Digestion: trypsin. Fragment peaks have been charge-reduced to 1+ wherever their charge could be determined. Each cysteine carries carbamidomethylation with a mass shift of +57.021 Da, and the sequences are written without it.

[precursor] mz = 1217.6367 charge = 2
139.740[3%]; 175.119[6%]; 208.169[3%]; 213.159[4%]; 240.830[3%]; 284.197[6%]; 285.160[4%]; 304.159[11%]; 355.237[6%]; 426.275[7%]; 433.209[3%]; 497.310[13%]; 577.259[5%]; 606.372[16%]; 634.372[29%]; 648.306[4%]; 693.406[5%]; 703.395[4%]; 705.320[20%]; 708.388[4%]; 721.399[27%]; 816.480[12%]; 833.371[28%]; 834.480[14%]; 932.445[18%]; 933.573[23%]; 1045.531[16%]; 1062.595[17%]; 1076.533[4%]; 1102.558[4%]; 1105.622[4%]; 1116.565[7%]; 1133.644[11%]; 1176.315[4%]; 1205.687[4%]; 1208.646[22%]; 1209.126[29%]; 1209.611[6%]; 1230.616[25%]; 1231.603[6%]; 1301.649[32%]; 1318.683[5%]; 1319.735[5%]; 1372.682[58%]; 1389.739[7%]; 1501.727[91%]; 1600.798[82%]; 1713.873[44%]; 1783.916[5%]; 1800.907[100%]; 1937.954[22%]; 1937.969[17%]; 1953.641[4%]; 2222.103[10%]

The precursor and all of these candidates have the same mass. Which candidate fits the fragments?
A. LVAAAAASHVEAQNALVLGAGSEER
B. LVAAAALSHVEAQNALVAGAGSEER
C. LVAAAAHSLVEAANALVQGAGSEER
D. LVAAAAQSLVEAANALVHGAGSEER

Option C: LVAAAAHSLVEAANALVQGAGSEER.

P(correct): 99%
What each peak is:
175.119,y1
304.159,y2
433.209,y3
577.259,y5
648.306,y6
705.320,y7
833.371,y8
932.445,y9
1045.531,y10
1116.565,y11
1230.616,y12
1301.649,y13
1372.682,y14
1501.727,y15
1600.798,y16
1713.873,y17
1800.907,y18
1937.969,y19
2222.103,y23
213.159,b2
284.197,b3
355.237,b4
426.275,b5
497.310,b6
634.372,b7
721.399,b8
834.480,b9
1062.595,b11
1133.644,b12
1389.739,b15
1783.916,y18-NH3
1102.558,y23-H2O^2
703.395,b8-H2O
816.480,b9-H2O
606.372,a7
693.406,a8
1208.646,precursor-H2O^2
1209.126,precursor-NH3^2